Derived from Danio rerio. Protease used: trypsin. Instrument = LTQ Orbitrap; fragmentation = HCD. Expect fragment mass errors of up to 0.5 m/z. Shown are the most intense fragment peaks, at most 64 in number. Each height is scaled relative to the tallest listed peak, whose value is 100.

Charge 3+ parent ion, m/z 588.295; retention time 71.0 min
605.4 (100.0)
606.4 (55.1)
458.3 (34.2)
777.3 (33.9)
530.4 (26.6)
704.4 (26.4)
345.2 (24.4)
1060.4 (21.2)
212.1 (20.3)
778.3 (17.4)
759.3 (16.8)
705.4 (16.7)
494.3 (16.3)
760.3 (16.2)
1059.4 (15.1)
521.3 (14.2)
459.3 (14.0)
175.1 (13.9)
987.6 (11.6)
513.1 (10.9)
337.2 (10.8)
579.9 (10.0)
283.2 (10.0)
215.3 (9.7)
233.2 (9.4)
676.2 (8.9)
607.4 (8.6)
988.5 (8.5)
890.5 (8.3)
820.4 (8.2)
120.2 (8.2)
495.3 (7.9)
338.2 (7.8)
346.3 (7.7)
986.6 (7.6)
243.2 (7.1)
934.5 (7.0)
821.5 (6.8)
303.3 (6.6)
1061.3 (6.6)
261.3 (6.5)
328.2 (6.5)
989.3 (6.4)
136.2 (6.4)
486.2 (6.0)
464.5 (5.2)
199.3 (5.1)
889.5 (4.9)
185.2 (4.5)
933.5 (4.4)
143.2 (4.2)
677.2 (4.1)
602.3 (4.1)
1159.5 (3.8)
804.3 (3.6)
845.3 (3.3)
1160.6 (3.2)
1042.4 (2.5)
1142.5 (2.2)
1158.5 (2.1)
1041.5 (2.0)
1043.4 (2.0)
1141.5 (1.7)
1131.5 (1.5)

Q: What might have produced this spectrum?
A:
#1 NTHC[Carbamidomethyl]YTPNAVFIVAR | 99%

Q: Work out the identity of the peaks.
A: y5 at 605.4, y4 at 458.3, b6 at 777.3, b9 2+ at 530.4, y6 at 704.4, y3 at 345.2, b6 isotope at 778.3, b6-H2O or b13 2+ at 759.3, b9 at 1059.4, b9-H2O 2+ at 521.3, y4 isotope at 459.3, y1 at 175.1, b4 at 513.1, b10 2+ at 579.9, b5 at 676.2, immonium F at 120.2, y9 at 986.6, y5 2+ at 303.3, y3-NH3 at 328.2, immonium Y at 136.2, y8 at 889.5, b5 isotope at 677.2, b9-NH3 at 1042.4, b10 at 1158.5, b9-H2O at 1041.5, b9-NH3 isotope at 1043.4, b10-NH3 at 1141.5

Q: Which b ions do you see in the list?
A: b4, b5, b6, b9 and b10.

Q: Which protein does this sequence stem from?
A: L-rhamnose-binding lectin ELEL-1-like (si:dkeyp-98a7.7, A0AC58IHW5), residues 75 to 89 (other genes whose proteins hold it: 1).